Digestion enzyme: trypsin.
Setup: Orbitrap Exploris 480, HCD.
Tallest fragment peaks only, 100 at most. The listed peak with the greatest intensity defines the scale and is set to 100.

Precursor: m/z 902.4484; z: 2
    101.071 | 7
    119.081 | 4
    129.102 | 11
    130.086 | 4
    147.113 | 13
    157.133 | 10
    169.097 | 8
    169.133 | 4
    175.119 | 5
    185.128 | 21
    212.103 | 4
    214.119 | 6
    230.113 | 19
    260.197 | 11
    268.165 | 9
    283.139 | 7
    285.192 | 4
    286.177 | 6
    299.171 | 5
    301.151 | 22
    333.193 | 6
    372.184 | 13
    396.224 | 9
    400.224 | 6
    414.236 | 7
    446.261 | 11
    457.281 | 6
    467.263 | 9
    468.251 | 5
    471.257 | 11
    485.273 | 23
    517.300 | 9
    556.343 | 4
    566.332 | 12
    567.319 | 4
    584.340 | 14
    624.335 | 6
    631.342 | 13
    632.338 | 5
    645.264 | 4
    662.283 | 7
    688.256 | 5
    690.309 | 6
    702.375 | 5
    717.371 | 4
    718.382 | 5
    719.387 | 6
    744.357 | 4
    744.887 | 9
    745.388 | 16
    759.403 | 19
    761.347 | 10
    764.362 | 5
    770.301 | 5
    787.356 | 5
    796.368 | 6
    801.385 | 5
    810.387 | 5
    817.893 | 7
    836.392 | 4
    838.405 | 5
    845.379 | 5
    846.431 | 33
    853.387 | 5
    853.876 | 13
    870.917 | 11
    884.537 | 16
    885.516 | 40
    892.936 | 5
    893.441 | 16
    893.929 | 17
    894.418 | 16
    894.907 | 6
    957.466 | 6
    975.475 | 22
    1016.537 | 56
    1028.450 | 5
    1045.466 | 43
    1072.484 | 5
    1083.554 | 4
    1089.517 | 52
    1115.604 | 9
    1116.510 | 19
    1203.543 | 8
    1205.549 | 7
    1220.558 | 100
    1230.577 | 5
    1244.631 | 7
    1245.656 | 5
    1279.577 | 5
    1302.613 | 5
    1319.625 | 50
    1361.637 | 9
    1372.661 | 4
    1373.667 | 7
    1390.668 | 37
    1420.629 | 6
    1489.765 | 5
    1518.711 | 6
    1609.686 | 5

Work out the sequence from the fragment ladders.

With a charge of 2+, the precursor at m/z 902.4484 amounts to 1802.882 Da as a neutral molecule.

y series from the C-terminal end, starting value H2O + H+ (19.018):
y1 147.113: +128.095 = K
y2 260.197: +113.084 = L/I
y(n) 446.261: +186.064 = a gap consistent with W, or A + D, or E + G
y(n) 517.300: +71.039 = A
y(n) 631.342: +114.042 = N
y(n) 702.375: +71.033 = A
y(n) 759.403: +57.028 = G
y(n) 846.431: +87.028 = S
y(n) 975.475: +129.044 = E
y(n) 1089.517: +114.042 = N
y(n) 1220.558: +131.041 = M
y(n) 1319.625: +99.067 = V
y(n) 1390.668: +71.043 = A
y(n) 1518.711: +128.043 = Q
How far from the last y ion to MH+? 285.18 = a gap, not read here

b series from the N-terminal end, starting value H+ (1.007):
b2 185.128: +184.121 = a gap consistent with A + L/I
b3 286.177: +101.049 = T
b4 414.236: +128.059 = Q
b5 485.273: +71.037 = A
b6 584.340: +99.067 = V

Putting the steps together: [184.121 Da]TQAVMNESGANA[186.064 Da]LK. This is not a full sequence. L = Leu or Ile.

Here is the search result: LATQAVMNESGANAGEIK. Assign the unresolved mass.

LA accounts for the 184.121 gap (calc. 184.121).
GE accounts for the 186.064 gap (calc. 186.064).
Peptide mass: 1802.883 Da (calculated).

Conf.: 0.99
Fragment ions:
y1: 147.113
y2: 260.197
y4: 446.261
y5: 517.300
y6: 631.342
y7: 702.375
y8: 759.403
y9: 846.431
y10: 975.475
y11: 1089.517
y12: 1220.558
y13: 1319.625
y14: 1390.668
y15: 1518.711
y16^2: 810.387
b2: 185.128
b3: 286.177
b4: 414.236
b5: 485.273
b6: 584.340
y1-H2O: 129.102
y1-NH3: 130.086
y10-H2O: 957.466
y11-NH3: 1072.484
y14-H2O: 1372.661
y16-H2O^2: 801.385
b3-H2O: 268.165
b4-H2O: 396.224
b5-H2O: 467.263
b5-NH3: 468.251
b6-H2O: 566.332
b6-NH3: 567.319
a2: 157.133
a6: 556.343
prec-H2O^2: 893.441
prec-NH3^2: 893.929
TQ-H2O internal: 212.103
TQ internal: 230.113
ATQ-H2O internal: 283.139
QAV internal: 299.171
ATQ internal: 301.151
imm Q: 101.071
y14-H2O iso1: 1373.667
Probably mixed in: VPTDNYAPSGADNNWGK/2 at m/z 903.41, with b6 690.309, b7 761.347, y10 1045.466, y11 1116.510, y12 1279.577, y15 1609.686